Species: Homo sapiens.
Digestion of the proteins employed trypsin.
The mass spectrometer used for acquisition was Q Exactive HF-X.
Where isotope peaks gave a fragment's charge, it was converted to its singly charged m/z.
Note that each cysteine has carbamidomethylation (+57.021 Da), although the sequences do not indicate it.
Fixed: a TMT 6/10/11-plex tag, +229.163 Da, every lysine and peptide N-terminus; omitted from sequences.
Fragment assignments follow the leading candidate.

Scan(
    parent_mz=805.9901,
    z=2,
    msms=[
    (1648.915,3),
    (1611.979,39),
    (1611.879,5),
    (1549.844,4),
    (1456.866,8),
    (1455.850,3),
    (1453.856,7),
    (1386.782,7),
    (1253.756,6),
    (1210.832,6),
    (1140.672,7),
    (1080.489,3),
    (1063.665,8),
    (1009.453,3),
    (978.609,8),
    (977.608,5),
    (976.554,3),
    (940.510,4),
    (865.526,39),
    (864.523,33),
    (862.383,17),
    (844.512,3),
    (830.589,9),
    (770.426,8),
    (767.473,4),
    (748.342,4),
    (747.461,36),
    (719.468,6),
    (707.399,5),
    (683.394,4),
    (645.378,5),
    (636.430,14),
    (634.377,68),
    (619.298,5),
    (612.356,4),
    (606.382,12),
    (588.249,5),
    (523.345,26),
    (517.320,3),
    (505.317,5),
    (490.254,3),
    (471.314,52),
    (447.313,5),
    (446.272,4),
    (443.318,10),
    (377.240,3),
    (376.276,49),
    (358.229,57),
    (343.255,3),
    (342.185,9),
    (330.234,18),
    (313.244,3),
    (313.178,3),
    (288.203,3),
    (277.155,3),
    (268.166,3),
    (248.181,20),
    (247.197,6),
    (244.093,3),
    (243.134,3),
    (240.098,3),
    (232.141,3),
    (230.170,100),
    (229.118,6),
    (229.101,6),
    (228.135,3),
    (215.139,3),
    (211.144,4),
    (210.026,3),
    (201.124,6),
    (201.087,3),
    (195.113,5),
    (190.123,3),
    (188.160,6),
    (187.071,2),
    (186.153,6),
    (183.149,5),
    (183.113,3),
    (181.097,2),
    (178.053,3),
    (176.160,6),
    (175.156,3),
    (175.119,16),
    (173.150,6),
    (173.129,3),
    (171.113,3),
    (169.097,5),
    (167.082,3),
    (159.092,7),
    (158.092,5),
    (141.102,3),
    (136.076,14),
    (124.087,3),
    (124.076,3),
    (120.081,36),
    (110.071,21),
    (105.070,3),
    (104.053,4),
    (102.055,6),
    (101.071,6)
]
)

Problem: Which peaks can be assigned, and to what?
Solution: 376.276 is y_1, 523.345 is y_2, 636.430 is y_3, 767.473 is y_4, 864.523 is y_5, 977.608 is y_6, 1140.672 is y_7, 1253.756 is y_8, 358.229 is b_1, 471.314 is b_2, 634.377 is b_3, 747.461 is b_4, 844.512 is b_5, 330.234 is a_1, 443.318 is a_2, 606.382 is a_3, 719.468 is a_4, 183.149 is int LP-CO, 211.144 is int LP, 229.101 is int PM, 277.155 is int LY, 342.185 is int LPM, 101.071 is immonium Q, 104.053 is immonium M, 120.081 is immonium F, 136.076 is immonium Y, 230.170 is intact tag

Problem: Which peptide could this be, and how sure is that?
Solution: QLYLPMLFK
How sure: firm
Not ruled out: none in contention

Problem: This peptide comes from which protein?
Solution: Exportin-1 (XPO1, O14980), residues 407 to 415.

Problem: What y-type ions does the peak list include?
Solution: y1, y2, y3, y4, y5, y6, y7 and y8.

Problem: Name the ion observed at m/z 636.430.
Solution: m/z 636.430: y_3, the last 3 residues (LFK), charge 1+.